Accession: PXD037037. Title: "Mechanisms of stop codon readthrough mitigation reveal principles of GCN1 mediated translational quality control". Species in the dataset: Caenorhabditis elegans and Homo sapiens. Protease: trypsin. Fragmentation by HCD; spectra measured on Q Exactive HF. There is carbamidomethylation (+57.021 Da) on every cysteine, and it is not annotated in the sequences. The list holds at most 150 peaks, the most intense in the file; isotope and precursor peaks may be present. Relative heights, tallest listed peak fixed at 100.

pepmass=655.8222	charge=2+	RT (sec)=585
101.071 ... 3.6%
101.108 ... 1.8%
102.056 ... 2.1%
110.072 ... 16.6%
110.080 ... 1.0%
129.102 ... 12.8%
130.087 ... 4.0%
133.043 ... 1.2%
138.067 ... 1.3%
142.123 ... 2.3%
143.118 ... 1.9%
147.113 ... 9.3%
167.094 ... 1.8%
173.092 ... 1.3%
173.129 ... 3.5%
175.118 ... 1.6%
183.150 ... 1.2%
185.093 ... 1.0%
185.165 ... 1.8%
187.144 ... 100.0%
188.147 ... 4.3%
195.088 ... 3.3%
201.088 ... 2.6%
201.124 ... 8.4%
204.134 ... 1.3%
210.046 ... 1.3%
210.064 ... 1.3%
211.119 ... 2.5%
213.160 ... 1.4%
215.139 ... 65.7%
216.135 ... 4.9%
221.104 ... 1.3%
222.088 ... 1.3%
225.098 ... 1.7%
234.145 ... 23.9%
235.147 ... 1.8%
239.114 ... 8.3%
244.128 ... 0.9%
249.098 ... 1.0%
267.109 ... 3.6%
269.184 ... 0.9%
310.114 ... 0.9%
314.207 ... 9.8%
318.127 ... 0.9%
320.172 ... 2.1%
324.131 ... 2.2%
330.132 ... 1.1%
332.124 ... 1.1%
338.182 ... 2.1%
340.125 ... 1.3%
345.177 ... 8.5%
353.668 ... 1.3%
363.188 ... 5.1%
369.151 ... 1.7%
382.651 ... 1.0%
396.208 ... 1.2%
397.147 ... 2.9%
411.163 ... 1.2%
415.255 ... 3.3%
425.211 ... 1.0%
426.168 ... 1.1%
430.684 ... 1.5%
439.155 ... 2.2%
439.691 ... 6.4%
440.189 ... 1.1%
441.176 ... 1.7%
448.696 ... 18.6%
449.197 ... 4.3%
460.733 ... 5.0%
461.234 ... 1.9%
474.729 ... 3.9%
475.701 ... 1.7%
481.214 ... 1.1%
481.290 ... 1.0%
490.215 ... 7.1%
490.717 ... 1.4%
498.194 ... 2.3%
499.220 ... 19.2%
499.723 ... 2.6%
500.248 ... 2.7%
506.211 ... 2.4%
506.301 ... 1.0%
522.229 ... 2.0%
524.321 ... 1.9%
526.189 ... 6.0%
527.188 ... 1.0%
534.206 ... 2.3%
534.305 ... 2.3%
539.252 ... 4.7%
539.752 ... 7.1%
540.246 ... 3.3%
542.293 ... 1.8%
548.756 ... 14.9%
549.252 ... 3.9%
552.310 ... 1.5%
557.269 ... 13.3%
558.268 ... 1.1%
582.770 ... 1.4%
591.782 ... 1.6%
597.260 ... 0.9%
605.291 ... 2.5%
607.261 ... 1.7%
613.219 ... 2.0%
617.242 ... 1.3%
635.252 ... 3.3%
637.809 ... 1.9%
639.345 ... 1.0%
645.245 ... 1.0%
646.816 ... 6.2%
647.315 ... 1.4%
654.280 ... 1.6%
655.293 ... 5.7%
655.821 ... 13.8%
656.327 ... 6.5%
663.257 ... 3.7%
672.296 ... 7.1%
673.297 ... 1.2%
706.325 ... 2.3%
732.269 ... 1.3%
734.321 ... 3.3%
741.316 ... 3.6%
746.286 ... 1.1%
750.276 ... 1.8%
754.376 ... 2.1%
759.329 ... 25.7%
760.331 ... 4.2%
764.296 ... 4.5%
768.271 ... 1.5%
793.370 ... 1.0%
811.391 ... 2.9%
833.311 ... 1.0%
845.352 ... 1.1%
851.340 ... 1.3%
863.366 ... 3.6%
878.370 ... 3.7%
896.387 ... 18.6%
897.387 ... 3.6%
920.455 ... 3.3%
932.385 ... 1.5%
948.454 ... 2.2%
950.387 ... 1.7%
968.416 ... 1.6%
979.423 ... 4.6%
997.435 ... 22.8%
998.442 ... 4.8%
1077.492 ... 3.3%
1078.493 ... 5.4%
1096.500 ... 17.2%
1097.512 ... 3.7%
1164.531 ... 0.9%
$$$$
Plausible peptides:
1. TIVTHSDGHESK (confident, 99%)
PTMs: none | Calculated monoisotopic mass: 1309.6262 Da | Cleavages seen: 11 of 11 | Protein: Arrestin C-terminal-like domain-containing protein (arrd-25, Q17624) | Taxon: Caenorhabditis elegans | Neutral mass: 1309.630 Da
Labelled peaks:
187.144,a2
215.139,b2
759.329,y7
234.145,y2
997.435,y9
499.220,y9(2+)
448.696,y8(2+)
896.387,y8
1096.500,y10
110.072,H immonium
548.756,y10(2+)
655.821,prec(2+)
557.269,y5
129.102,y1-18
314.207,b3
147.113,y1
345.177,y3-18
201.124,int. VT
239.114,int. TH
672.296,y6
490.215,y9-18(2+)
539.752,y10-18(2+)
656.327,prec(2+)+i
439.691,y8-18(2+)
646.816,prec-18(2+)
1078.493,y10-18
363.188,y3
216.135,y2-18
998.442,y9+i
539.252,b10(2+)
979.423,y9-18
188.147,a2+i
449.197,y8(2+)+i
760.331,y7+i
130.087,y1-17
474.729,b9(2+)
1097.512,y10+i
878.370,y8-18
741.316,y7-18
267.109,int. HE
897.387,y8+i
173.129,int. VT-28
540.246,y5-17
1077.492,b10
195.088,int. GH
415.255,b4
920.455,a9
811.391,b8
397.147,int. HSDG
500.248,y4
499.723,y9(2+)+i
211.119,int. TH-28
605.291,y11(2+)
534.305,b5-18
948.454,b9
324.131,int. GHE
439.155,int. DGHE
754.376,b7
102.056,E immonium
338.182,int. VTH
320.172,b6(2+)
524.321,a5
167.094,int. GH-28
235.147,y2+i
185.165,int. IV-28
101.108,K immonium
225.098,int. HS
441.176,int. THSD
552.310,b5
647.315,prec-18(2+)+i
213.160,int. IV
582.770,b11(2+)
490.717,y9-18(2+)+i
340.125,int. HSD
221.104,int. TH-18
411.163,int. GHES
673.297,y6+i
558.268,y5+i
440.189,y8-18(2+)+i
639.345,b6
249.098,int. HE-18
1164.531,b11
310.114,int. DGH